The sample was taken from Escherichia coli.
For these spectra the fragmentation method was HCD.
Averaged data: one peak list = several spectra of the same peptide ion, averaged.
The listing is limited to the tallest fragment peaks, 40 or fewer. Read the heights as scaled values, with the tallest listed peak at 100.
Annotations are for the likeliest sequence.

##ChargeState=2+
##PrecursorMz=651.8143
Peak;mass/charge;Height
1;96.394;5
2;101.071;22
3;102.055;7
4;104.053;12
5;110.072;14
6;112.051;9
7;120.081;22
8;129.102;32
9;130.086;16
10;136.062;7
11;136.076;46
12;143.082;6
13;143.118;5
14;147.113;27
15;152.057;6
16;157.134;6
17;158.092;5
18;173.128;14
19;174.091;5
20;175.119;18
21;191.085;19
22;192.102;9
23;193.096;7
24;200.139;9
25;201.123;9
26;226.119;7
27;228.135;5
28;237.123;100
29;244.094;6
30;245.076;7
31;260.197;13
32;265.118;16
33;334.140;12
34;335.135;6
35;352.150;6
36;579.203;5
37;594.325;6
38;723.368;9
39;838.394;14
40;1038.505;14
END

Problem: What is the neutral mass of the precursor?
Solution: 1301.614 Da [(m/z − 1.00728) × 2].

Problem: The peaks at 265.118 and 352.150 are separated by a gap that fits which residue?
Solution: Gap 87.032: serine (S), residue mass 87.032.

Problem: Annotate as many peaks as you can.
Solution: 102.055 imm. E; 129.102 y1-H2O; 130.086 y1-NH3; 136.076 imm. Y; 147.113 y1; 173.128 int SI-CO; 201.123 int SI; 237.123 a2; 245.076 int N[Deamidated]E; 260.197 y2; 265.118 b2; 334.140 b3-H2O; 335.135 int GNY; 352.150 b3; 594.325 y5; 723.368 y6; 838.394 y7; 1038.505 y9

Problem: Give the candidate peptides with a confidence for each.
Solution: TYSIN[Deamidated]EGNYIK (firm, 99%)

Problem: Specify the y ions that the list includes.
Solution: y1, y2, y5, y6, y7 and y9.

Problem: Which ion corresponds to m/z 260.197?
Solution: That peak, m/z 260.197, is y2: the last 2 residues (IK), charge 1+.

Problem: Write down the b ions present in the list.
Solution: b2 and b3.